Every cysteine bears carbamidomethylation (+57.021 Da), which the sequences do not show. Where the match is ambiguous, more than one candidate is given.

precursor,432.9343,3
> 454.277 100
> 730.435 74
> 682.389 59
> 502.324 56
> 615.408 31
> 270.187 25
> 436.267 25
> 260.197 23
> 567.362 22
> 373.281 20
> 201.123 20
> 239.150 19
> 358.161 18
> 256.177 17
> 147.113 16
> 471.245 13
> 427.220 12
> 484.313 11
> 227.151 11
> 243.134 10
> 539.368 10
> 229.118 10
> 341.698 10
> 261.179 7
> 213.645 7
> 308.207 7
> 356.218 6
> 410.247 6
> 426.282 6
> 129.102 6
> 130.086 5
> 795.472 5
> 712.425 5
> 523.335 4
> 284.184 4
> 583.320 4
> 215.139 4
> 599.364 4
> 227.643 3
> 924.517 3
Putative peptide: VRPTIDIEILK [very high]
Elemental formula: C59H105N15O17
Monoisotopic mass: 1295.7813 Da
Error: -0.2 ppm
Intensity explained: 91%
Precursor neutral mass: 1295.781 Da
Ion assignments: 147.113 [y1], 260.197 [y2], 373.281 [y3], 502.324 [y4], 615.408 [y5], 308.207 [y5^2], 730.435 [y6], 599.364 [y10^2], 256.177 [b2], 454.277 [b4], 227.643 [b4^2], 567.362 [b5], 284.184 [b5^2], 682.389 [b6], 341.698 [b6^2], 795.472 [b7], 924.517 [b8], 129.102 [y1-H2O], 130.086 [y1-NH3], 484.313 [y4-H2O], 712.425 [y6-H2O], 239.150 [b2-NH3], 436.267 [b4-H2O], 426.282 [a4], 539.368 [a5], 201.123 [int(ID-CO)], 215.139 [int(TI)], 229.118 [int(ID)], 243.134 [int(IE)], 356.218 [int(IEI)], 358.161 [int(DIE)], 427.220 [int(PTID)], 471.245 [int(IDIE)]

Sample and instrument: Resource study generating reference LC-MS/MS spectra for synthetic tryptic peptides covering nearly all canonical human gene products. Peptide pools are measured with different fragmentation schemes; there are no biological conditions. Experimental condition: run type: standard. The data were collected using HCD fragmentation. Material: synthetic peptides.